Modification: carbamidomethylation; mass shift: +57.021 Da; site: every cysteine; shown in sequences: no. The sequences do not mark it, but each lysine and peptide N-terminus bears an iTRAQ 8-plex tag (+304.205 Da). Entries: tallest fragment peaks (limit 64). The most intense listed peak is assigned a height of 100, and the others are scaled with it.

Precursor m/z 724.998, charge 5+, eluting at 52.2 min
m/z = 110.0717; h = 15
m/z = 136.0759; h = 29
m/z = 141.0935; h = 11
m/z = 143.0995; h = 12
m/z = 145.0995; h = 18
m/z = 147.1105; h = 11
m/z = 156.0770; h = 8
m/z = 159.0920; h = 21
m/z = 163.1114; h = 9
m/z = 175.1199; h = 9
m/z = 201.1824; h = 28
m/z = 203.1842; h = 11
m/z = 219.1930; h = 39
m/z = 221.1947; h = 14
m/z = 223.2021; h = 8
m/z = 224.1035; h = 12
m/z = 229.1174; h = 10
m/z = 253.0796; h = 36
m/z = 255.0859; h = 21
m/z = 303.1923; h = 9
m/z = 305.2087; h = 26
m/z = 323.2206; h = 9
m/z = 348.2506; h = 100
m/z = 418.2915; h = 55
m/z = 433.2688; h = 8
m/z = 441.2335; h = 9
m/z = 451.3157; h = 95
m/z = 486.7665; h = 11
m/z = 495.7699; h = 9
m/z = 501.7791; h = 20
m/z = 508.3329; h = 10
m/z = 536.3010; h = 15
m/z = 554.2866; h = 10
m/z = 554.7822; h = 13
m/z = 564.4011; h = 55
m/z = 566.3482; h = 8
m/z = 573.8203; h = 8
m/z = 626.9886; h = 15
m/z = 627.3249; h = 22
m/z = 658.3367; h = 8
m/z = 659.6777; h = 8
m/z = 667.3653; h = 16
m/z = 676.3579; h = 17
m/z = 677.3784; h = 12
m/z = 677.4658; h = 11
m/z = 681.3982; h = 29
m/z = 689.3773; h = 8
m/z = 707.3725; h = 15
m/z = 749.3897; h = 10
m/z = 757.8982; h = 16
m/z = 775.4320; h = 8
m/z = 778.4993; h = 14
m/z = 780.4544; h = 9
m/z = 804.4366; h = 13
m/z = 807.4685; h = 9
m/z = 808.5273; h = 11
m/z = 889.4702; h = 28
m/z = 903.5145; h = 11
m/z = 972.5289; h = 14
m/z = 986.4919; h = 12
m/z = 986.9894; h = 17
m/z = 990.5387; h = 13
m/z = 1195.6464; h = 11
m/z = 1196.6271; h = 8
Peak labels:
451.3157: y1 +K
564.4011: y2 +I
778.4993: y4 +DV
433.2688: b1 +Q
676.3579: b4 +GAD
775.4320: b5 +V
889.4702: b6 +N
658.3367: b4-H2O
804.4366: b13-H2O^2+
136.0759: imm. Y
Peptide: QGADVNLAIEGRPPLCLASDYGQLDVIK, probability 0.90
Molecular formula: C145[13C]14H262N42[15N]2O49S; Matched intensity: 24%; Bond coverage: 7 of 27; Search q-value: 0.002; Protein's organism: Penaeus vannamei; Order taken from the database: G2-D4, L7-L24, D25-V26

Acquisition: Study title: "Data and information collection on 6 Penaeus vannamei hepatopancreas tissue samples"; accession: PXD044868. The sample analysed here came from Penaeus vannamei. Sample conditions: material: hepatopancreas; treatment: white spot syndrome virus infection; time: 12 h post infection. Protease used: trypsin. What were the spectra measured on? Q Exactive HF.